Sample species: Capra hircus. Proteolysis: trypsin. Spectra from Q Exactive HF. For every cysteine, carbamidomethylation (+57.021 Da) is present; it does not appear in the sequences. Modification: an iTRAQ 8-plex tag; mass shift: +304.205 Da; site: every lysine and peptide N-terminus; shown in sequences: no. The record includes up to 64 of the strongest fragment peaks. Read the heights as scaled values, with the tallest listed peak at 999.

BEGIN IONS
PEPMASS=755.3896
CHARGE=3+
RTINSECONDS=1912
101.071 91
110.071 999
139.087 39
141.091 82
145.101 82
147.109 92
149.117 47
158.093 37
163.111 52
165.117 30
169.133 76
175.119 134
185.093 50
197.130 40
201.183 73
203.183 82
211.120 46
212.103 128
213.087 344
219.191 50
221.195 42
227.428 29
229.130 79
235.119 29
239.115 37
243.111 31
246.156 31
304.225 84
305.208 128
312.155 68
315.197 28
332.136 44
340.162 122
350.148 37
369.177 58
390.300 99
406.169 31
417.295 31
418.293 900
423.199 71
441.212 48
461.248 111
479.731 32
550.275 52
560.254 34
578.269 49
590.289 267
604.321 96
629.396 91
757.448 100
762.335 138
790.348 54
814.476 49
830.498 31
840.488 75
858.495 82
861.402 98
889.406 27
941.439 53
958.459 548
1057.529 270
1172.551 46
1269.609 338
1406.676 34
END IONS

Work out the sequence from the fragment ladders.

For the precursor at m/z 755.3896 in charge state 3+, the neutral mass is 2263.147 Da.

For the y series, read from the C-terminus and start from water plus a proton (19.018):
y1 175.119: +156.101 = R
y2 246.156: +71.037 = A
y4 461.248: +215.092 = a gap, perhaps N + T, or Q + S
y5 590.289: +129.041 = E
y7 762.335: +172.046 = a gap, perhaps D + G
y8 861.402: +99.067 = V
y9 958.459: +97.057 = P
y10 1057.529: +99.070 = V
y11 1172.551: +115.022 = D
y12 1269.609: +97.058 = P
y13 1406.676: +137.067 = H
From the end of the y ladder to the whole peptide (MH+): 857.48 = residues not identified by this step

In the b series, reading runs from the N-terminus and begins at a proton (1.007):
b1 418.293: +417.286 = L/I with the terminal +304.21
b3 629.396: +211.103 = a gap, perhaps N + P
b4 757.448: +128.052 = Q
b5 858.495: +101.047 = T

Reading, N- to C-terminus: L[gap 211.103]QTHPDVPV[gap 172.046]E[gap 215.092]AR (unresolved stretches are given as masses). Leu and Ile weigh the same, so both are written L.

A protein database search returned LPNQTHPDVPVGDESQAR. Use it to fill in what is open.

211.103: PN, 211.096 by calculation
172.046: GD, 172.048 by calculation
215.092: SQ, 215.091 by calculation
Peptide mass: 2263.150 Da (calculated).

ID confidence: high
Annotated peaks: 101.071: imm Q, 110.071: imm H, 158.093: y(1)-NH3, 169.133: int VP-CO, 175.119: y(1), 185.093: int PD-CO, 197.130: int VP, 211.120: int TH-CO, 212.103: int PN, 213.087: int PD, 229.130: y(2)-NH3, 235.119: int HP, 239.115: int TH, 243.111: int NQ, 246.156: y(2), 312.155: int PDV, 340.162: int PNQ, 350.148: int HPD, 369.177: int PVGD, 390.300: a(1), 418.293: b(1), 441.212: int PNQT, 461.248: y(4), 479.731: y(9) 2+, 578.269: y(11)-NH3 2+, 590.289: y(5), 604.321: b(8) 2+, 629.396: b(3), 757.448: b(4), 762.335: y(7), 830.498: a(5), 840.488: b(5)-H2O, 858.495: b(5), 861.402: y(8), 941.439: y(9)-NH3, 958.459: y(9), 1057.529: y(10), 1172.551: y(11), 1269.609: y(12), 1406.676: y(13)